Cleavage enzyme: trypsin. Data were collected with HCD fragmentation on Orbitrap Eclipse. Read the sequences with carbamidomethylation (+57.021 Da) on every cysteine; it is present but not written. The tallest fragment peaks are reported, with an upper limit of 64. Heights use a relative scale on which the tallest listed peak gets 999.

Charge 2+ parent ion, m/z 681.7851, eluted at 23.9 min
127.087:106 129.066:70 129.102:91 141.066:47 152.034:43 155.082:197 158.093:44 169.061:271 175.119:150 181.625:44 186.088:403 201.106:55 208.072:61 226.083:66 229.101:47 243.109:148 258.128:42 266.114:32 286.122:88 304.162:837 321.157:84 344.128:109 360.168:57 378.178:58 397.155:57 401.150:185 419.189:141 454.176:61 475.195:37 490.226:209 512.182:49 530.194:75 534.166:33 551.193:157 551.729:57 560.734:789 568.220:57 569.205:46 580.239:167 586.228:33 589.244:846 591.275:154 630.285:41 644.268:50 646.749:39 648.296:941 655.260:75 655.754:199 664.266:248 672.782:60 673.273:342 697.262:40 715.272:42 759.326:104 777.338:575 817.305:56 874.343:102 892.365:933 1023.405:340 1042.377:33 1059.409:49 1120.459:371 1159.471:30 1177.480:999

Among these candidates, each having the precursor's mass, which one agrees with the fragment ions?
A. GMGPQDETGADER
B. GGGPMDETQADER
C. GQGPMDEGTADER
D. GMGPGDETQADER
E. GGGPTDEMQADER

C, namely GQGPMDEGTADER. Matched fragment ions of the b and y series: 10 for A, 6 for B, 18 for C, 6 for D and 5 for E.

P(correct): 0.99
Assignments: internal GP-CO at 127.087 | internal GP at 155.082 | a2 at 158.093 | b2-NH3 at 169.061 | y1 at 175.119 | b2 at 186.088 | internal PM-CO at 201.106 | b3-NH3 at 226.083 | internal PM at 229.101 | b3 at 243.109 | internal GPM at 286.122 | y2 at 304.162 | internal PMD at 344.128 | internal GPMD at 401.150 | y3 at 419.189 | b5-NH3 at 454.176 | y4 at 490.226 | internal PMDEG at 530.194 | y10-H2O++ at 551.729 | y10++ at 560.734 | b6-H2O at 568.220 | b6-NH3 at 569.205 | y11-H2O++ at 580.239 | b6 at 586.228 | y11++ at 589.244 | y5 at 591.275 | y6-H2O at 630.285 | y12-H2O++ at 644.268 | y6 at 648.296 | precursor-H2O++ at 672.782 | precursor-NH3++ at 673.273 | b7-H2O at 697.262 | b7 at 715.272 | y7-H2O at 759.326 | y7 at 777.338 | y8 at 892.365 | y9 at 1023.405 | b11-NH3 at 1042.377 | b11 at 1059.409 | y10 at 1120.459 | y11-H2O at 1159.471 | y11 at 1177.480